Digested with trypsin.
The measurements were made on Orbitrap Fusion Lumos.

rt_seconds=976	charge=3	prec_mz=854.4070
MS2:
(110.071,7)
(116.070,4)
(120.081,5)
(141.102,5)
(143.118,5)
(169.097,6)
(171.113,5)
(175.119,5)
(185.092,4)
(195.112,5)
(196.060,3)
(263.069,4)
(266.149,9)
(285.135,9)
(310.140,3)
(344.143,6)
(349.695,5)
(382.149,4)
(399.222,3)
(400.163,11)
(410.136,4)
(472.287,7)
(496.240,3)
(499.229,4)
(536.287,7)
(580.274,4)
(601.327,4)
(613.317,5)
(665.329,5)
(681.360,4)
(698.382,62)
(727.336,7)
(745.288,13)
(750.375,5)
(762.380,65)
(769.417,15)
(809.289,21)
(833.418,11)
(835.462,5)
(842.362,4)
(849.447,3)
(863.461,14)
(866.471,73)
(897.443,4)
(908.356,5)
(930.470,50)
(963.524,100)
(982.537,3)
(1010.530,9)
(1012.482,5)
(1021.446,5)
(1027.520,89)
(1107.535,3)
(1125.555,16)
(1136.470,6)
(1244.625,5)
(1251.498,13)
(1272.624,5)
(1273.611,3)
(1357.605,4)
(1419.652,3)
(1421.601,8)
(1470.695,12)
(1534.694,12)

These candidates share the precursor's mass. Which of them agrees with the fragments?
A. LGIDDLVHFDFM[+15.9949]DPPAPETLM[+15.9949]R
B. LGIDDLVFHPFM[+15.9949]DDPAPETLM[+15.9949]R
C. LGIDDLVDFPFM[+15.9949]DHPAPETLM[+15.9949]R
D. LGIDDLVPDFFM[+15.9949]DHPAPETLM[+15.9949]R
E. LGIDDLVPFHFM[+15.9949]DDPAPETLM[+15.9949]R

Best fit: A

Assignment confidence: 98%
Interpreted peaks: 963.52 y9-CH4SO, 1027.52 y9, 866.47 y8-CH4SO, 762.38 y6, 698.38 y6-CH4SO, 930.47 y8, 1125.56 b10, 769.42 y7-CH4SO, 863.46 b8, 1470.70 b13-CH4SO, 1534.69 b13, 833.42 y7, 400.16 internal HFD, 1010.53 b9, 266.15 internal PPA, 110.07 immonium H, 472.29 y4-CH4SO, 536.29 y4, 344.14 internal IDD, 171.11 b2, 835.46 a8, 120.08 immonium F, 143.12 a2, 1272.62 b11, 1244.63 a11, 665.33 y5, 175.12 y1, 410.14 internal DFM[+15.9949], 601.33 y5-CH4SO, 499.23 internal VHFD, 496.24 b5-H2O, 982.54 a9, 399.22 b4, 1419.65 b12, 310.14 internal DPP